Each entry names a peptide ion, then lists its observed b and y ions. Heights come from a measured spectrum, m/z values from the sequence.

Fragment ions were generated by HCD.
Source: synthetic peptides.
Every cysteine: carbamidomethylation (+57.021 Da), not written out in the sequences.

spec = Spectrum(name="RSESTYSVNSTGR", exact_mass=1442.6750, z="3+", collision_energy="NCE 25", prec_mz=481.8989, mass_to_charge=np.array([175.119, 232.140, 267.635, 317.169, 333.188, 360.685, 362.667, 373.183, 406.183, 420.220, 442.217, 460.215, 534.263, 536.257, 556.254, 561.263, 633.331, 720.363, 724.326, 811.358, 883.427, 910.427]), relInt=np.array([0.02, 0.04, 0.04, 0.04, 0.09, 0.02, 0.03, 0.01, 0.10, 0.29, 0.02, 0.03, 1.00, 0.02, 0.02, 0.43, 0.19, 0.25, 0.28, 0.32, 0.03, 0.10]), ann=["y1", "y2", "y5++", "y6++", "y3", "y7++", "b6++", "b3", "b7++", "y4", "y8++", "b4", "y5", "y10++", "b10++", "b5", "y6", "y7", "b6", "b7", "y8", "b8"])

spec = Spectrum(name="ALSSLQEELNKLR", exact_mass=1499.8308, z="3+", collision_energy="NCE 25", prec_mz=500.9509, mass_to_charge=np.array([185.128, 272.160, 515.288, 571.830, 615.346, 658.862, 663.867, 715.404, 901.510]), relInt=np.array([0.12, 0.01, 0.04, 0.06, 0.11, 1.00, 0.01, 0.03, 0.02]), ann=["b2", "b3", "y8++", "y9++", "y10++", "y11++", "b12++", "y12++", "y7"])

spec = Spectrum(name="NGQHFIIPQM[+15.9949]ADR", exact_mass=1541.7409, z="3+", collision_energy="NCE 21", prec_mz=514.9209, mass_to_charge=np.array([175.119, 349.174, 361.183, 367.169, 405.716, 423.711, 454.243, 508.218, 518.272, 584.258, 591.790, 636.277, 697.342, 714.856, 733.330, 810.426, 846.414]), relInt=np.array([0.02, 0.06, 0.04, 1.00, 0.07, 0.05, 0.03, 0.09, 0.01, 0.03, 0.01, 0.05, 0.34, 0.02, 0.53, 0.42, 0.02]), ann=["y1", "b6++", "y3", "y6++", "b7++", "y7++", "b8++", "y4", "b9++", "b5", "b10++", "y5", "b6", "y12++", "y6", "b7", "y7"])